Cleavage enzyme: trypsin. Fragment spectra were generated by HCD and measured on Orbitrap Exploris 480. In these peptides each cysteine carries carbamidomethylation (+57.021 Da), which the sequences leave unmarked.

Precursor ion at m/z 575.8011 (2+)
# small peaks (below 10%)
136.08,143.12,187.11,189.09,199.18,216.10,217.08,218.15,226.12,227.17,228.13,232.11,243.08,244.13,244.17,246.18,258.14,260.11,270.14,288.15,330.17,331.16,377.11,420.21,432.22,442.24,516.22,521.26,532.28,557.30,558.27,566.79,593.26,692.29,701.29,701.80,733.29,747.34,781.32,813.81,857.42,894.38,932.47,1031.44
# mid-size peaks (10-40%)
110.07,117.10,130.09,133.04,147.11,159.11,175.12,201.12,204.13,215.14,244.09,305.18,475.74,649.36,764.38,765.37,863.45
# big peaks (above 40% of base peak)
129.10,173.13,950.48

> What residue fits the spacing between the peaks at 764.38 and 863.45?
Delta = 99.07; match: valine (V) (residue mass 99.07).

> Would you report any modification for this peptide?
No, none to report.

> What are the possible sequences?
SLSVDKTSGEK, probability 99%

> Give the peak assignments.
y1-H2O 129.10, y1-NH3 130.09, y1 147.11, internal-SV-CO 159.11, a2 173.13, internal-SV 187.11, internal-TS 189.09, b2 201.12, internal-DK 244.13, y2-H2O 258.14, b3-H2O 270.14, b3 288.15, y4 420.21, y8 2+ 432.22, y9 2+ 475.74, y5 521.26, y10 2+ 532.28, prec-H2O 2+ 566.79, y7 764.38, y8 863.45, y9-H2O 932.47, y9 950.48

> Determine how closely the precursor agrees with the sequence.
The m/z calculates to 575.8011, so the error is -0.1 ppm.

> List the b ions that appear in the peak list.
b2 and b3.

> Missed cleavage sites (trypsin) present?
1 left uncut: after K6.